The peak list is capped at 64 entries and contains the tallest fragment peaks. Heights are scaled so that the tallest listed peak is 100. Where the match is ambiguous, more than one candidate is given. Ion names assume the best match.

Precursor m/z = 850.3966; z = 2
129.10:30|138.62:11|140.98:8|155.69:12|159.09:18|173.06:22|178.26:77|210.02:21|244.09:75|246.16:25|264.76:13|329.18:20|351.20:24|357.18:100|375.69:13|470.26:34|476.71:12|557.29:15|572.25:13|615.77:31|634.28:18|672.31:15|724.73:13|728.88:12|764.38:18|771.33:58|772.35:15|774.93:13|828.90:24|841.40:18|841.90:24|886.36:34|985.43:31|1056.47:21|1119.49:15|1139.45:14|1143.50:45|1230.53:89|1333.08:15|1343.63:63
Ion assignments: y2 +AR 246.16, y6 634.28, y7 +H 771.33, y8 +D 886.36, y9 +V 985.43, y10 +A 1056.47, y11 +S 1143.50, y11(2+) 572.25, y12 +S 1230.53, y12(2+) 615.77, y13 +L 1343.63, y13(2+) 672.31, y15(2+) +AL 764.38, b1 +[+43.0058]-E 173.06, b2 +A 244.09, b3 +L 357.18, b4 +L 470.26, b5 +S 557.29, a3 329.18, precursor-H2O(2+) 841.40, precursor-NH3(2+) 841.90
Interpretation: [+43.0058]-EALLSSAVDHGSDEAR
Probability correct: 0.90
Modified residues: carbamylation on the N-terminus
Chemical formula: C68H110N22O29
Theoretical neutral mass: 1698.7809 Da
Explained intensity: 68%
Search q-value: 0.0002
From protein: T-complex protein 1 subunit beta (Cct2, P80314)
Observed mass: 1698.779 Da
Order taken from the database: G11-E14, A15-R16

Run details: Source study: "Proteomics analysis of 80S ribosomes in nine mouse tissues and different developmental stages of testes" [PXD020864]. The sample was obtained from Mus musculus. Proteolytic enzyme: trypsin. Spectra were recorded on Orbitrap Fusion Lumos using HCD fragmentation.